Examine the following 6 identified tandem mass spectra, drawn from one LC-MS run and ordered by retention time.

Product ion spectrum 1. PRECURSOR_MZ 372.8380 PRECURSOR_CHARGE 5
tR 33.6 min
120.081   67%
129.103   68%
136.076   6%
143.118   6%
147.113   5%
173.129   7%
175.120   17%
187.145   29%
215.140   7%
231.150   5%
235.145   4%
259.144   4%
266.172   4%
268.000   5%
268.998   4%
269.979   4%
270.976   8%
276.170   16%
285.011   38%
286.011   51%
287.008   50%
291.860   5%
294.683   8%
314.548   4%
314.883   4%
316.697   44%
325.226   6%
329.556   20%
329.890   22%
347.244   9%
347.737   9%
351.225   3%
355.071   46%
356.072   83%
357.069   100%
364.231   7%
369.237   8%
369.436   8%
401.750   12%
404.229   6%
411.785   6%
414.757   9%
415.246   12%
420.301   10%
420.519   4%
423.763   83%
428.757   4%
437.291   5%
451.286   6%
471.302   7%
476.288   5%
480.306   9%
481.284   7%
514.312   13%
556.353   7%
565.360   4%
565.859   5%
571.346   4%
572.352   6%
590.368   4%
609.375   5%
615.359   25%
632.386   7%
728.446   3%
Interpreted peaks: 175.120: y1 +R, 266.172: y4++ +VRT, 632.386: y5 +T, 316.697: y5++, 423.763: y7++ +TL, 480.306: y8++ +L, 565.360: y10++ +GL, 276.170: b2 +FK, 404.229: b3 +Q, 451.286: b8++, 415.246: y3-NH3, 514.312: y4-NH3, 615.359: y5-NH3, 728.446: y6-NH3, 364.231: y6-H2O++, 414.757: y7-H2O++, 471.302: y8-H2O++, 556.353: y10-H2O++, 259.144: b2-NH3, 369.237: prec-H2O^5, 369.436: prec-NH3^5, 120.081: immonium F, 565.859: y10++ isotope
Top hit: FKQAKKGLLTLTVRTR, 99%
Mods: none
Mass error: +3.6 ppm
Taxon: Homo sapiens

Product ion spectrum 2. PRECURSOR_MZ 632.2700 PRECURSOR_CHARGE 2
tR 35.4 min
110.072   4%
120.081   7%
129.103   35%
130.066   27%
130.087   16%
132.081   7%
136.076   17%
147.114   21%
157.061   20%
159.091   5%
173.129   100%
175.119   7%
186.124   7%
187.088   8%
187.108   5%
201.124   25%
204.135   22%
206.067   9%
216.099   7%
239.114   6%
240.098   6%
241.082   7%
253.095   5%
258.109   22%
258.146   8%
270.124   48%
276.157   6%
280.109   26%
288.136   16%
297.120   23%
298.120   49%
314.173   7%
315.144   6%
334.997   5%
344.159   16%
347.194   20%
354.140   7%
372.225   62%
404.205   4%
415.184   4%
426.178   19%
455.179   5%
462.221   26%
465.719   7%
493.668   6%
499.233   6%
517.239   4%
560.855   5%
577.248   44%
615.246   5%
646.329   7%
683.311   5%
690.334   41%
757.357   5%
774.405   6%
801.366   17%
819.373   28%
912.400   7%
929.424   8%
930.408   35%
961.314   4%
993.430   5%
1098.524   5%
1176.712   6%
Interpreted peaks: 147.114: y1 +K, 276.157: y2 +E, 347.194: y3 +A, 462.221: y4 +D, 577.248: y5 +D, 690.334: y6 +L, 819.373: y7 +E, 129.103: y1-H2O, 130.087: y1-NH3, 258.146: y2-H2O, 801.366: y7-H2O, 929.424: y8-H2O, 930.408: y8-NH3, 298.120: b2-H2O, 426.178: b3-H2O, 288.136: a2, 415.184: int. LDDA, 159.091: immonium W
Top hit: EWQELDDAEK selected as M+1, 90%
Mods: none
Taxon: Homo sapiens

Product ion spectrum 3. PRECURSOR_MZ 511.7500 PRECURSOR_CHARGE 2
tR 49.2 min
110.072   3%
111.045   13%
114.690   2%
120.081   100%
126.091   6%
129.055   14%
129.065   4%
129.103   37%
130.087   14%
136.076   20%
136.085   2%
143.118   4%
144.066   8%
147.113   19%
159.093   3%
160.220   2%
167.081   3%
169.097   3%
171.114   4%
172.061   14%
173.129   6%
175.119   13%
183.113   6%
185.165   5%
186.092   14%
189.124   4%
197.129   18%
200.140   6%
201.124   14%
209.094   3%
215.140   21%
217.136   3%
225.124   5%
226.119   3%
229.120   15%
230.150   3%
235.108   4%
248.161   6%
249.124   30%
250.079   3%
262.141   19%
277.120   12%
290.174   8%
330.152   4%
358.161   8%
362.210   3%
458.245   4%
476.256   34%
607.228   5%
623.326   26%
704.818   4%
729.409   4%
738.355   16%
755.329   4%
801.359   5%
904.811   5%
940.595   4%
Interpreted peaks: 147.113: y1 +K, 248.161: y2 +T, 476.256: y4 +PM, 623.326: y5 +F, 738.355: y6 +D, 172.061: b1 +(ac)-E, 129.103: y1-H2O, 130.087: y1-NH3, 230.150: y2-H2O, 458.245: y4-H2O, 144.066: a1, 330.152: int. PMT, 120.081: immonium F
Top hit: (ac)-EIDFPMTK, 99%
Mods: acetylation on the N-terminus
Mass error: +6.3 ppm
Taxon: Homo sapiens

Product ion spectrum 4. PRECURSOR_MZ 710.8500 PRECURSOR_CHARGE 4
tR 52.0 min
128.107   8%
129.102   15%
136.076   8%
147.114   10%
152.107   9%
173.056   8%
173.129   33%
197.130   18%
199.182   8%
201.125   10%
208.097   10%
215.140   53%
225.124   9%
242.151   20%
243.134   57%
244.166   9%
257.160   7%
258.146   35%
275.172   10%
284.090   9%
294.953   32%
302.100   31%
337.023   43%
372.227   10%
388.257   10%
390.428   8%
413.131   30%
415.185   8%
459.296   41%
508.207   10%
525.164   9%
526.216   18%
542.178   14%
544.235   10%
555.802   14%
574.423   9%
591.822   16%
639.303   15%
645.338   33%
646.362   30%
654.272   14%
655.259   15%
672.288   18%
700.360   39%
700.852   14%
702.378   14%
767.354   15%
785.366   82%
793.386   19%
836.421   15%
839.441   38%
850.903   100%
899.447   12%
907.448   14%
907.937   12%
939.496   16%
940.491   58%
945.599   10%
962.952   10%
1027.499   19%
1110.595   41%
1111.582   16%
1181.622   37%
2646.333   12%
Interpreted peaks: 147.114: y1 +K, 275.172: y2 +Q, 388.257: y3 +L, 459.296: y4 +A, 702.378: y6 +QD, 839.441: y7 +H, 940.491: y8 +T, 1110.595: y10 +GL, 555.802: y10++, 1181.622: y11 +A, 700.360: y13++ +SM, 793.386: y15++ +GE, 850.903: y16++ +N(deam), 907.448: y17++ +L, 242.151: b2 +LQ, 672.288: b6, 785.366: b7 +I, 1027.499: b9 +LE, 129.102: y1-H2O, 257.160: y2-H2O, 258.146: y2-NH3, 962.952: y18-H2O++, 225.124: b2-NH3, 526.216: b5-NH3, 654.272: b6-H2O, 655.259: b6-NH3, 767.354: b7-H2O, 173.056: int. GD, 197.130: int. LT-H2O, 215.140: int. LT, 243.134: int. EI, 284.090: int. EGD-H2O, 302.100: int. EGD, 415.185: int. GDEI
Top hit: LQEGDEILELN(deam)GESMAGLTHQDALQK, 99%
Mods: deamidation on N11
Mass error: +5.7 ppm
Taxon: Homo sapiens

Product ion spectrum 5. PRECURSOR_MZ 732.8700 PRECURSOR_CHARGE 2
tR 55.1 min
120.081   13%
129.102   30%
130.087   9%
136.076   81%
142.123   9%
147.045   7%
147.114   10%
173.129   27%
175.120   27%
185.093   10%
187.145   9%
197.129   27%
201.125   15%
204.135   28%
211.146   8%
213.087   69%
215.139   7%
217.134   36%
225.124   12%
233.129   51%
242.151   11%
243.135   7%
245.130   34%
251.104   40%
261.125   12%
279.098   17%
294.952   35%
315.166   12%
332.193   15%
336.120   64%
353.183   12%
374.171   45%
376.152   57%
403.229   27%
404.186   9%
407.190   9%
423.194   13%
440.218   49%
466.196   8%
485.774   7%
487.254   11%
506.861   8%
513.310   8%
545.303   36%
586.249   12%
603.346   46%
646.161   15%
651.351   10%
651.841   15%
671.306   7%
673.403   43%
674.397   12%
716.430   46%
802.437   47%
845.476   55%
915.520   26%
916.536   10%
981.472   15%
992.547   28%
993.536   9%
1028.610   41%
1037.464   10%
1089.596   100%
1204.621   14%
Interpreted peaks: 147.114: y1 +K, 204.135: y2 +G, 332.193: y3 +Q, 403.229: y4 +A, 603.346: y6 +SL, 716.430: y7 +I, 845.476: y8 +E, 992.547: y9 +F, 1089.596: y10 +P, 545.303: y10++, 1204.621: y11 +D, 651.351: y12++ +P, 261.125: b2 +YP, 376.152: b3 +D, 129.102: y1-H2O, 130.087: y1-NH3, 315.166: y3-NH3, 233.129: a2, 173.129: int. IS-CO, 185.093: int. PD-CO, 201.125: int. IS, 213.087: int. PD, 215.139: int. EI-CO, 217.134: int. PF-CO, 225.124: int. EI-H2O, 243.135: int. EI, 245.130: int. PF, 374.171: int. PFE, 487.254: int. PFEI, 586.249: int. PDPFE, 120.081: immonium F, 136.076: immonium Y
Top hit: YPDPFEISLAQGK, 90%
Mods: none
Mass error: -2.9 ppm
Taxon: Homo sapiens

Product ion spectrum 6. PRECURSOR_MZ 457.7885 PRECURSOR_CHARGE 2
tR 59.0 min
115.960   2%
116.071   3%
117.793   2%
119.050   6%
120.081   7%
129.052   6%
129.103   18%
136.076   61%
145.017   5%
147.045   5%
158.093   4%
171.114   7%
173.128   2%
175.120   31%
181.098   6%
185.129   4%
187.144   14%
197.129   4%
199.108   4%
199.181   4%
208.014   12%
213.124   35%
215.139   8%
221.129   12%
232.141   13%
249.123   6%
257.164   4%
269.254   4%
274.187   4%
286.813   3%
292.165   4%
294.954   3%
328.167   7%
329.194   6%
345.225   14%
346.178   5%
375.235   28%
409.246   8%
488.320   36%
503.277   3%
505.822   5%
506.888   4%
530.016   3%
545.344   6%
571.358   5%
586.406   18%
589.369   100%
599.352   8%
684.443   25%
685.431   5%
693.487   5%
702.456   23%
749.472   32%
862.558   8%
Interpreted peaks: 175.120: y1 +R, 274.187: y2 +V, 375.235: y3 +T, 488.320: y4 +L, 589.369: y5 +T, 702.456: y6 +L, 213.124: b2 +(ac)-GL, 158.093: y1-NH3, 257.164: y2-NH3, 571.358: y5-H2O, 684.443: y6-H2O, 685.431: y6-NH3, 409.246: b4-H2O, 185.129: a2, 187.144: int. LT-CO, 197.129: int. LT-H2O, 215.139: int. LT
Top hit: (ac)-GLLTLTVR, 99%
Mods: acetylation on the N-terminus
Mass error: +3.0 ppm
Taxon: Homo sapiens

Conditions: Source species: Homo sapiens. Proteins were subjected to digestion with trypsin. Frag. method: HCD.